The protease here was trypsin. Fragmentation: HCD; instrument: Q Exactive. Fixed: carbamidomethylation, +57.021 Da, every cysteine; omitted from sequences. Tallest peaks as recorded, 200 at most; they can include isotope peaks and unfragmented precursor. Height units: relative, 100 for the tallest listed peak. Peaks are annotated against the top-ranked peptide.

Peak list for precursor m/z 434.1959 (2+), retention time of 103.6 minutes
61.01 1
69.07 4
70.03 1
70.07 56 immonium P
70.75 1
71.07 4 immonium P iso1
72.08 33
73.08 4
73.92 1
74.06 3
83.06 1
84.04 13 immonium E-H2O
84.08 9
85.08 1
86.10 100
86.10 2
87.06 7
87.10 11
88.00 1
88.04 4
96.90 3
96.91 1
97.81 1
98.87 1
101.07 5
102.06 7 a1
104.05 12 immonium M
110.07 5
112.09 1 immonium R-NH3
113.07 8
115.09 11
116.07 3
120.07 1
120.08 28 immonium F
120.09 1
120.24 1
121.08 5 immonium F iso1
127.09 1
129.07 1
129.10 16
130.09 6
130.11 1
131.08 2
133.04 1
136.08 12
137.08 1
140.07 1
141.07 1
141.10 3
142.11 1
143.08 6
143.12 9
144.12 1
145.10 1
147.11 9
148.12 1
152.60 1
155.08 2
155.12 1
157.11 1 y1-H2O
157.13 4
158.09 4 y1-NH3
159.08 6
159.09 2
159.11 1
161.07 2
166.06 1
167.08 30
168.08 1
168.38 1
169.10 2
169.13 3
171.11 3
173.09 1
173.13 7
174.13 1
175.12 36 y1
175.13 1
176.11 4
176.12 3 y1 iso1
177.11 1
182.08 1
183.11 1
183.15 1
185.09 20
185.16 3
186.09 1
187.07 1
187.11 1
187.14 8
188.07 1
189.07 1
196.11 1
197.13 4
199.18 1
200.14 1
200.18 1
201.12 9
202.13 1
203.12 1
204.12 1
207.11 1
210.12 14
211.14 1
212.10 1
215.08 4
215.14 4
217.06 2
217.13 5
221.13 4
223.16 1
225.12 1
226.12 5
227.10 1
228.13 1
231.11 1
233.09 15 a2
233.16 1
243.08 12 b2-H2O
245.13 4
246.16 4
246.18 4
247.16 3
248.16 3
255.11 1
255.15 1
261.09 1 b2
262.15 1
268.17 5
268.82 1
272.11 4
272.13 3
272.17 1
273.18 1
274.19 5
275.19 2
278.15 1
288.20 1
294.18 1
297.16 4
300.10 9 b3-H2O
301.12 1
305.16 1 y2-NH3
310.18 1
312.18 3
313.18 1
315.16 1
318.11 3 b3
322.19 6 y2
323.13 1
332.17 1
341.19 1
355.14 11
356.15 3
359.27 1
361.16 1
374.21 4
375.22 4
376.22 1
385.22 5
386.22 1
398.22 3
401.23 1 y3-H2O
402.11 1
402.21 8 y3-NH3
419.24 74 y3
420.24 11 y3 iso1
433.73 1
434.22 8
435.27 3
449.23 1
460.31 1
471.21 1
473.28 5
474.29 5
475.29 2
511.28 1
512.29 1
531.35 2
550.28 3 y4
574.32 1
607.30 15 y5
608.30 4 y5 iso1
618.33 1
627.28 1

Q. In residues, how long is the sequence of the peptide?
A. 7 residues long.

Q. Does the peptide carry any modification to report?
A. No modifications to list.

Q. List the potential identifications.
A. EMGMPFR (very strong)

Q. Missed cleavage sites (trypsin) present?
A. No missed sites.

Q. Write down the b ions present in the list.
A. b2 and b3.

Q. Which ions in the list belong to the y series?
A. y1, y2, y3, y4 and y5.